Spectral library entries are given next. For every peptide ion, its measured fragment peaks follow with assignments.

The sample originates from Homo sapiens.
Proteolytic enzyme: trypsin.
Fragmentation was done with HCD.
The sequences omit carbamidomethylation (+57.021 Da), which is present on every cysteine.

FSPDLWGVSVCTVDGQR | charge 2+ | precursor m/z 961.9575
120.081 | 9 = immonium F / 126.055 | 9
132.221 | 7 / 136.076 | 14
159.092 | 25 = immonium W / 175.119 | 21 = y1
178.054 | 17 / 185.165 | 28
202.083 | 8 / 210.026 | 7
213.087 | 22 / 213.160 | 17
233.129 | 35 / 258.161 | 10
261.123 | 16 / 272.173 | 10
278.150 | 12 / 284.197 | 8
292.129 | 11 / 300.119 | 11 = internal SPD
302.214 | 36 / 326.172 | 30 = internal PDL
345.225 | 30 / 360.200 | 26 = y3
389.183 | 41 / 423.541 | 16
423.915 | 8 / 447.188 | 7 = b4
460.254 | 8 / 475.230 | 8 = y4
488.252 | 15 / 512.251 | 11 = internal PDLW
534.611 | 8 / 554.271 | 14
560.271 | 10 = b5 / 603.807 | 46
653.340 | 29 / 668.344 | 7 = internal PDLWGV
746.386 | 34 / 746.883 | 40
777.382 | 7 / 810.909 | 9
835.373 | 21 = y7 / 844.907 | 24 = y15++
853.928 | 9 / 854.429 | 13
902.440 | 8 = b8 / 910.938 | 13
911.452 | 11 / 934.438 | 23 = y8
952.504 | 11 / 959.470 | 7
1020.504 | 8 / 1021.475 | 73 = y9
1024.007 | 8 / 1107.533 | 17
1120.543 | 19 = y10 / 1156.532 | 8
1177.565 | 100 = y11 / 1204.247 | 13
1363.646 | 37 = y12 / 1561.732 | 13
1612.257 | 9 / 1836.389 | 9
ID confidence: confident, 99%

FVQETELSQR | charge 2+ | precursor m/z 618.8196
120.081 | 39 = immonium F / 129.103 | 74
130.087 | 13 / 141.102 | 7
143.118 | 9 / 147.113 | 23
159.092 | 5 / 169.098 | 5
171.113 | 7 / 175.119 | 32 = y1
178.053 | 6 / 186.124 | 27
187.108 | 5 / 203.825 | 6
204.135 | 89 / 219.149 | 29 = a2
243.146 | 5 / 247.145 | 6 = b2
290.146 | 40 / 302.213 | 6
303.203 | 24 / 390.211 | 8 = y3
401.289 | 8 / 450.273 | 6
458.244 | 5 / 458.309 | 7
486.304 | 100 / 486.742 | 14 = y8-H2O++
497.277 | 7 / 503.295 | 7 = y4
525.787 | 4 / 537.306 | 5
538.308 | 7 / 600.332 | 5
601.304 | 4 / 601.348 | 42
609.340 | 25 / 632.338 | 5 = y5
699.388 | 9 / 733.388 | 14 = y6
742.270 | 4 / 752.441 | 7
768.411 | 9 / 785.416 | 9
786.421 | 15 / 805.450 | 5
806.453 | 8 / 862.431 | 12 = y7
896.491 | 6 / 904.473 | 5
915.476 | 7 / 932.485 | 13
933.489 | 42 / 972.483 | 5 = y8-H2O
973.462 | 5 = y8-NH3 / 990.486 | 20 = y8
993.545 | 12 / 1004.561 | 6
1014.548 | 6 / 1031.551 | 10
1032.559 | 39 / 1050.565 | 12
1089.572 | 14 / 1107.588 | 41
ID confidence: probable, 90%

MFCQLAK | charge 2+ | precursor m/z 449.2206
101.072 | 6 = immonium Q / 104.053 | 82 = immonium M
120.081 | 23 = immonium F / 129.103 | 19 = y1-H2O
130.087 | 9 = y1-NH3 / 131.118 | 6
132.081 | 5 / 133.043 | 10 = immonium C(cam)
147.113 | 22 = y1 / 157.134 | 4 = internal LA-CO
160.043 | 8 / 165.102 | 4
173.063 | 4 / 175.119 | 7
178.053 | 14 / 178.064 | 4
185.129 | 5 = internal LA / 204.251 | 5
204.260 | 4 / 204.415 | 5
206.100 | 31 / 210.026 | 16
212.041 | 8 / 214.037 | 3
217.082 | 15 / 218.150 | 17 = y2
233.095 | 7 / 236.041 | 12
238.037 | 11 / 242.150 | 6 = internal QL
251.121 | 100 = a2 / 279.117 | 11 = b2
289.096 | 28 = internal CQ / 302.215 | 4
303.177 | 4 / 308.106 | 8 = internal FC
310.165 | 3 = y5++ / 313.188 | 4 = internal QLA
331.234 | 18 = y3 / 361.026 | 19
363.024 | 17 / 383.700 | 7 = y6++
384.228 | 4 / 402.181 | 20 = internal CQL
416.262 | 5 / 425.218 | 8
431.087 | 5 / 436.165 | 12 = internal FCQ
442.266 | 5 = y4-NH3 / 459.292 | 9 = y4
473.218 | 12 = internal CQLA / 503.257 | 3
529.346 | 7 / 549.250 | 8 = internal FCQL
567.207 | 3 = b4 / 602.297 | 6 = y5-NH3
616.342 | 8 / 619.324 | 83 = y5
657.407 | 19 / 715.408 | 6
728.370 | 4 / 766.393 | 82 = y6
786.446 | 4 / 799.404 | 4
ID confidence: confident, 99%